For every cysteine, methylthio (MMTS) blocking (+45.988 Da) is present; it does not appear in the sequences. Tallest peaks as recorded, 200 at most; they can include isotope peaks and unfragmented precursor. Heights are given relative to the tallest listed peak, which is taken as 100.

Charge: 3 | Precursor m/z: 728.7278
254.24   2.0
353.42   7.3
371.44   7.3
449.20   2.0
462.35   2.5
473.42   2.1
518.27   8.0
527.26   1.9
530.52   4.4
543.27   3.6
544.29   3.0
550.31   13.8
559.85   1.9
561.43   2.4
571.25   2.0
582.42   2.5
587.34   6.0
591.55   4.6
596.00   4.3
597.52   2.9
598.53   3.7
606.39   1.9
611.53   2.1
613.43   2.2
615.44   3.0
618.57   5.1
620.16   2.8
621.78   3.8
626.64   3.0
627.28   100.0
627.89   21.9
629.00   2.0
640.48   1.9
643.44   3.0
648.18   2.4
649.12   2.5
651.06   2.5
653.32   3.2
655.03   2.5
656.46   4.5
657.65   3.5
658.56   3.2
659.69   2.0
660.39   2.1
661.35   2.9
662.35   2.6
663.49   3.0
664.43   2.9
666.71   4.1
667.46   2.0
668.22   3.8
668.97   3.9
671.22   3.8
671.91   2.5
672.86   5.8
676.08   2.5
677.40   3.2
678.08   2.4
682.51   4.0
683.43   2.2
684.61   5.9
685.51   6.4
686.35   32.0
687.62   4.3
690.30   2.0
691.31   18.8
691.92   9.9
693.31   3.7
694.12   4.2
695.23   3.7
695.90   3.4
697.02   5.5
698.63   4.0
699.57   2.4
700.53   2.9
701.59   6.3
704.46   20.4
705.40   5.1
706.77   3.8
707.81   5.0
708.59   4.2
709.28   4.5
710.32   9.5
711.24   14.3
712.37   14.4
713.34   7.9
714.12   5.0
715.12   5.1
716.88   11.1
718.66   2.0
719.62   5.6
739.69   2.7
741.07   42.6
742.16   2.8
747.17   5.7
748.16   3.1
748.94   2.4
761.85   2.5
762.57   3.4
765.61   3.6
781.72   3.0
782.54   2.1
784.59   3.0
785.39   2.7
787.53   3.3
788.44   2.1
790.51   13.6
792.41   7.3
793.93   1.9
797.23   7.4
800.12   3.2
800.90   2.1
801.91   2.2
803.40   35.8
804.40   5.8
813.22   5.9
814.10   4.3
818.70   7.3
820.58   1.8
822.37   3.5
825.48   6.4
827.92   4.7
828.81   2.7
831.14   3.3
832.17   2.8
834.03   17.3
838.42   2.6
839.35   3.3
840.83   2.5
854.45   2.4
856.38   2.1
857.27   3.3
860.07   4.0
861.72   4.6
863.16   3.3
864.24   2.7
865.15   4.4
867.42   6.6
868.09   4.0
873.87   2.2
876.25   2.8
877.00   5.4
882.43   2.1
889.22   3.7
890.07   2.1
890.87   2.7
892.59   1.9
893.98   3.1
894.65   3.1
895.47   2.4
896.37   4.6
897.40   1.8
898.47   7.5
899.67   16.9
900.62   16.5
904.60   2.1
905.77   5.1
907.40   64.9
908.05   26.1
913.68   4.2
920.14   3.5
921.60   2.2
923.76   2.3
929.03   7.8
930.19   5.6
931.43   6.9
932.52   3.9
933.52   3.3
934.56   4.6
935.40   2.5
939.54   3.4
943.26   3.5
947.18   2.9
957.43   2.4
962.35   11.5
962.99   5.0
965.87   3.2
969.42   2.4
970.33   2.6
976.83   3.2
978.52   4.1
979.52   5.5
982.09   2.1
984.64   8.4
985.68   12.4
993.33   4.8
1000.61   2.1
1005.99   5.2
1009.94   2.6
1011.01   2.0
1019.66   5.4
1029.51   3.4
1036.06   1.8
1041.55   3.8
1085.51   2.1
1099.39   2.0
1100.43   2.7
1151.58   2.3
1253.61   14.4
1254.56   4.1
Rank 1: [Acetyl]-AASVFSVVQPGPPIEAFALNK (confidence 0.90)
Mods: acetylation on the N-terminus | Chemical formula: C102H158N24O29 | Calculated mass: 2183.1627 Da | Mass error: -0.5 ppm | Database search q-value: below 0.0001 | Species: Bemisia tabaci | Order not shown by the fragments: A1-V4, P10-G11, P12-I14, E15-L19, N20-K21
Assignments:
m/z 518.27: b5
m/z 550.31: y10^2
m/z 627.28: y12^2
m/z 686.35: b7-H2O
m/z 691.31: y13^2
m/z 704.46: b7
m/z 705.40: b7 M+1
m/z 741.07: y14^2
m/z 790.51: y15^2
m/z 792.41: y7
m/z 803.40: b8
m/z 804.40: b8 M+1
m/z 834.03: y16^2
m/z 907.40: y17^2
m/z 962.35: b19^2
m/z 984.64: y9-H2O
m/z 1085.51: b11
m/z 1253.61: y12
m/z 1254.56: y12 M+1

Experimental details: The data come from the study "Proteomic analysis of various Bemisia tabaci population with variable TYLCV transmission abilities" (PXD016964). Sampled organism(s): Bemisia tabaci. Experimental condition: material: whole adult insects; medium: cotton seedlings. The enzyme used for digestion was trypsin. The experiment used LTQ Orbitrap Velos as its mass spectrometer. Fragments were measured at unit resolution, so match them within 0.5 m/z.